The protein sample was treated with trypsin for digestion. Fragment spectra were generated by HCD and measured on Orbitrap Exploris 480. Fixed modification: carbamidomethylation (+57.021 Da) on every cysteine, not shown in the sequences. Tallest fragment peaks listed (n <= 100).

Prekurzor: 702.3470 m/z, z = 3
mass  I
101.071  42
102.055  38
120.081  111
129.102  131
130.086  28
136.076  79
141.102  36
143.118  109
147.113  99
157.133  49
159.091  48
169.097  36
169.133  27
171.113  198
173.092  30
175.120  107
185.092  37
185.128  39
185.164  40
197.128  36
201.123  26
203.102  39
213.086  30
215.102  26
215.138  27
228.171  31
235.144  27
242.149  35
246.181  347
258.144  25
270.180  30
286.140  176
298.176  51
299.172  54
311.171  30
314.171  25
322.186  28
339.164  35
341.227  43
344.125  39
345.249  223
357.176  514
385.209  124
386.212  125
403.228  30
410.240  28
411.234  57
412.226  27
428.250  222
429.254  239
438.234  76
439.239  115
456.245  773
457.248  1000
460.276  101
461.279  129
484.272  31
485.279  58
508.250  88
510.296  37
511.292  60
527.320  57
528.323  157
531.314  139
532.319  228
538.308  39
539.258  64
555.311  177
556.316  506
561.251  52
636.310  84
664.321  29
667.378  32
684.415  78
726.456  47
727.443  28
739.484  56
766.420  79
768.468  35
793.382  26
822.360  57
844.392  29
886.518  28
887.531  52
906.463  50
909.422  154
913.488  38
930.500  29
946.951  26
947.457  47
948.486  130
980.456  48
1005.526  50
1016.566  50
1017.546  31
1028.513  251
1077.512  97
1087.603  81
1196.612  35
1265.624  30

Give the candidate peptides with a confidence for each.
{"AIRPQAEFDPASWQGEFR": 0.99}

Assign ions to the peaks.
b8^2+: 457.248
b9: 1028.513
y7: 909.422
imm. F: 120.081
y1: 175.120
y9: 1077.512
y4: 508.250
y5: 636.310
b7: 766.420
y9^2+: 539.258
a2: 157.133
imm. W: 159.091
y8: 980.456
b3: 341.227
imm. Q: 101.071
b2: 185.128
b8: 913.488
imm. E: 102.055
b11: 1196.612
b12-H2O: 1265.624
y2: 322.186

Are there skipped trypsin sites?
None present.

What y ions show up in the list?
y1, y2, y4, y5, y7, y8 and y9.

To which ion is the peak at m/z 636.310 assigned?
m/z 636.310 is identified as y5, representing the last 5 residues (QGEFR), charge 1+.

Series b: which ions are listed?
b2, b3, b7, b8, b9 and b11.